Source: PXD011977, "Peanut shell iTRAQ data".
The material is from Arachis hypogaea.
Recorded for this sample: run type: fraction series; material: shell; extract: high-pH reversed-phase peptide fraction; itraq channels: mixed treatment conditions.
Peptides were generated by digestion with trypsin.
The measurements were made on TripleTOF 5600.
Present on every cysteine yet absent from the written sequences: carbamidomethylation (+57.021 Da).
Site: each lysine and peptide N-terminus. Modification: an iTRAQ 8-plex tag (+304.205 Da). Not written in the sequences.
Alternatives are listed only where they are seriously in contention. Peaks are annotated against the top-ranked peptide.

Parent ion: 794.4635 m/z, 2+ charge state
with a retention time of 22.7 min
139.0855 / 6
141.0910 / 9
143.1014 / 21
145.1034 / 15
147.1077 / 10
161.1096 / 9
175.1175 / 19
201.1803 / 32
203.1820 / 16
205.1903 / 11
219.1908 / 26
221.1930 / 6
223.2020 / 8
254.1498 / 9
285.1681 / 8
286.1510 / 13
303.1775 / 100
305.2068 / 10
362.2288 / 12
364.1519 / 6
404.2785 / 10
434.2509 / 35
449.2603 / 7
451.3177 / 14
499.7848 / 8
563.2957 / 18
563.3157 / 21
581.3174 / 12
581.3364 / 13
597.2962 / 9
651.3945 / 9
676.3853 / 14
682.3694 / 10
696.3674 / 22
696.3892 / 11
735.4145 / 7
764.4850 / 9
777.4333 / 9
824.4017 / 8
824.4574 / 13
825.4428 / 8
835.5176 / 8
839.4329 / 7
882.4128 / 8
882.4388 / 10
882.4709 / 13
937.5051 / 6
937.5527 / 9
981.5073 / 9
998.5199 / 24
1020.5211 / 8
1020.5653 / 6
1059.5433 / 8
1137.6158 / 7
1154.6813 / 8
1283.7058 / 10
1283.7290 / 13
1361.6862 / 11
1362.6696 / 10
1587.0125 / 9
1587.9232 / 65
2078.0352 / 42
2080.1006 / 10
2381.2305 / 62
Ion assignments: y(1) at 451.3177 | y(3) at 651.3945 | y(4) at 764.4850 | y(5) at 835.5176 | y(8) at 1154.6813 | b(1) at 434.2509 | b(2) at 581.3174 | b(3) at 682.3694 | b(5) at 824.4574 | b(8) at 1137.6158 | b(2)-H2O at 563.3157 | parent at 1587.9232
Ranked matches: {"EFTAAIEAK": 0.90}
Mass error: -0.3 ppm
Intensity explained: 22%
Bond coverage: 7 of 8
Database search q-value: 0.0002
Order not fixed by the main ion series: E7-A8